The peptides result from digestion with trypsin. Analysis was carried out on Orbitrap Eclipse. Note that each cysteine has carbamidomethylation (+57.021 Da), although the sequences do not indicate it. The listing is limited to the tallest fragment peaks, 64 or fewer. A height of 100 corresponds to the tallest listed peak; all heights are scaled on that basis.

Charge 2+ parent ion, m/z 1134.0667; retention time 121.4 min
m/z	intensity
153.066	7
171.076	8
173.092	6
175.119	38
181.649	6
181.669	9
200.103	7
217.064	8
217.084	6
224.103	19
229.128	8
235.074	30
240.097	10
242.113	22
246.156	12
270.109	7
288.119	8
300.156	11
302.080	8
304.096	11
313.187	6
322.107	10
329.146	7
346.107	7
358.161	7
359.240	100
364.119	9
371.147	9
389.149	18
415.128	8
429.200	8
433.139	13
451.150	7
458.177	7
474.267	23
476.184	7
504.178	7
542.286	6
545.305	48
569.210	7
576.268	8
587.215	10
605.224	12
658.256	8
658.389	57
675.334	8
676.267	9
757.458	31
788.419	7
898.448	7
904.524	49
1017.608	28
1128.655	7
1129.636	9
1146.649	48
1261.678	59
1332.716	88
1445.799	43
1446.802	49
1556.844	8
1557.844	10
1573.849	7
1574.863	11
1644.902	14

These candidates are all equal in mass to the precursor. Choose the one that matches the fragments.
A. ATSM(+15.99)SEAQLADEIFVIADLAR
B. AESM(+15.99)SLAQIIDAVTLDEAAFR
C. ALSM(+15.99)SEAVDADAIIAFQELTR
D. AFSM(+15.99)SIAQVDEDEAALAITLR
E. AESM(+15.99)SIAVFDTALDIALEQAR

A, i.e. ATSM(+15.99)SEAQLADEIFVIADLAR. The counts of b and y ions that match are 16 for A, 2 for B, 1 for C, 1 for D and 3 for E.

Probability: 0.99
Ions assigned: y1 +R (175.12), y2 +A (246.16), y3 +L (359.24), y4 +D (474.27), y5 +A (545.31), y6 +I (658.39), y7 +V (757.46), y8 +F (904.52), y9 +I (1017.61), y10 +E (1146.65), y11 +D (1261.68), y12 +A (1332.72), y13 +L (1445.80), y14 +Q (1573.85), y15 +A (1644.90), b2 +AT (173.09), y2-17 (229.13), y14-17 (1556.84), b3-18 (242.11), b4-18 (389.15), b5-18 (476.18), b6-18 (605.22), b7-18 (676.27), internal-AQ (200.10), internal-SM(+15.99)-18 (217.06), internal-SE (217.08), internal-SM(+15.99) (235.07), internal-SEA-18 (270.11), internal-SEA (288.12), internal-LAD (300.16), internal-SM(+15.99)S-18 (304.10), internal-AQL (313.19), internal-SM(+15.99)S (322.11), internal-EAQ (329.15), internal-M(+15.99)SE-18 (346.11), internal-DEI (358.16), internal-M(+15.99)SE (364.12), internal-LADE (429.20), internal-SM(+15.99)SE (451.15), y13 13C (1446.80), y14-17 13C (1557.84), y14 13C (1574.86)